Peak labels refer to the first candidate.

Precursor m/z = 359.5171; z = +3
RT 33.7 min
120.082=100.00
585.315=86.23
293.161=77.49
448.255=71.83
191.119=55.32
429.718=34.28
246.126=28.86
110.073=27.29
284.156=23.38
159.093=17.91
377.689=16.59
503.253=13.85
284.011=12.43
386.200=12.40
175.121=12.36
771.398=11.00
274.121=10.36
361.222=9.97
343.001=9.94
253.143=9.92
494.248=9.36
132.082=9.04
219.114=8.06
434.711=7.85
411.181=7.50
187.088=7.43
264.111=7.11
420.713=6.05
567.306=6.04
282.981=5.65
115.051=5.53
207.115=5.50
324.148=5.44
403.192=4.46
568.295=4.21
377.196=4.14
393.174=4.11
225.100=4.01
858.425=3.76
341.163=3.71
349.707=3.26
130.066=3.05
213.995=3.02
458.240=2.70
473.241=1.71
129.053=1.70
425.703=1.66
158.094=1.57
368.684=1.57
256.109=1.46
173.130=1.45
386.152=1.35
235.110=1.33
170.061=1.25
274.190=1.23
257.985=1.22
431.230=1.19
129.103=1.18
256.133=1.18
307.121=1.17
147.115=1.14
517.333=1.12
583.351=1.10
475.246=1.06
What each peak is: {"immonium H": 110.073, "immonium F": 120.082, "y1-NH3": 158.094, "immonium W": 159.093, "y1": 175.121, "a2": 191.119, "FS-CO internal": 207.115, "b2": 219.114, "HS internal": 225.100, "FS internal": 235.110, "SW-CO internal": 246.126, "SW-H2O internal": 256.109, "SW internal": 274.121, "y2": 274.190, "y5-H2O^2+": 284.156, "y5^2+": 293.161, "WH internal": 324.148, "y3": 361.222, "y6-H2O^2+": 377.196, "y6-NH3^2+": 377.689, "y6^2+": 386.200, "b7-H2O^2+": 393.174, "SWH internal": 411.181, "y7-H2O^2+": 420.713, "y7^2+": 429.718, "y4-NH3": 431.230, "y4": 448.255, "y8-H2O^2+": 494.248, "y8^2+": 503.253, "y5-H2O": 567.306, "y5": 585.315, "y6": 771.398, "y7": 858.425}
Plausible peptides:
#1 AFSWHSSVR (almost certain)
Mods: none; Elemental formula: C49H69N15O13; Theoretical neutral mass: 1075.5199 Da; Error: +8.8 ppm; Share of listed intensity explained: 85%; Bond coverage: 8 of 8; Organism: Homo sapiens; Neutral mass: 1075.529 Da; Order not fixed by the main ion series: none

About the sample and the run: Organism(s): Homo sapiens. Peptides were produced with trypsin as the protease. Fragmentation was done with HCD.